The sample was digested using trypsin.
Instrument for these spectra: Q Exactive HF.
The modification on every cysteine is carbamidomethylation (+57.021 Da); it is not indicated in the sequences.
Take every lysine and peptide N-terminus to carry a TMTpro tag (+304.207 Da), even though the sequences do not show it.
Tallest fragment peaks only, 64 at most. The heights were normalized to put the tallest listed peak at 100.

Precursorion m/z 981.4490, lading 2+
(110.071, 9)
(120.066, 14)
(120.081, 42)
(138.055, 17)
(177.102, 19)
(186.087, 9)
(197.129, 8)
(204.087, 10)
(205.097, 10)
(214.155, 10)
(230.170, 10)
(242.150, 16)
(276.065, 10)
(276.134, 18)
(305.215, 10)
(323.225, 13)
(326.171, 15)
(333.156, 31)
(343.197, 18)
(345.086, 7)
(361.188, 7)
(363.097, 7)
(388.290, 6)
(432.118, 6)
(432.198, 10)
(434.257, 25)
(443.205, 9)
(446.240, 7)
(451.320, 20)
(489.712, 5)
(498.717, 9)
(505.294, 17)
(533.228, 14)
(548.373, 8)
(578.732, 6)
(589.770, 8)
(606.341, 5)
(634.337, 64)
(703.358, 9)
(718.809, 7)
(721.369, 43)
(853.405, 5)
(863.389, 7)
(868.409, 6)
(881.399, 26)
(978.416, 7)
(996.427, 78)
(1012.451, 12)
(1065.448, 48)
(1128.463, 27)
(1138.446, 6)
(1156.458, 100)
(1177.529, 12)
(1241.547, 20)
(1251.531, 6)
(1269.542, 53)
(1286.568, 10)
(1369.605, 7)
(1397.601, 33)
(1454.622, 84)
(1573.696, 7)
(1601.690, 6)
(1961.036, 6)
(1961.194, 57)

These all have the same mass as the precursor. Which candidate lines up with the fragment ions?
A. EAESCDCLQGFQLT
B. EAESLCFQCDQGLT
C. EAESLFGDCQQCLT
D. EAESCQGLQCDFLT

Answer: A
Matched b and y ions: 12 for A, 7 for B, 7 for C and 7 for D.

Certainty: 99%
Fragment ions:
120.066,y1+
120.081,imm F
177.102,int. GF-CO
186.087,int. QG
205.097,int. GF
214.155,int. LQ-CO
242.150,int. LQ
276.065,int. CD
276.134,int. FQ
305.215,intact tag
333.156,int. QGF
343.197,y3-H2O+
345.086,int. SCD-H2O
363.097,int. SCD
434.257,b1+
446.240,int. LQGF
505.294,b2+
606.341,a3+
634.337,b3+
703.358,b4-H2O+
721.369,b4+
853.405,a5+
863.389,b5-H2O+
881.399,b5+
978.416,b6-H2O+
996.427,b6+
1128.463,a7+
1138.446,b7-H2O+
1156.458,b7+
1241.547,a8+
1251.531,b8-H2O+
1269.542,b8+
1369.605,a9+
1397.601,b9+
1454.622,b10+
1573.696,a11+
1601.690,b11+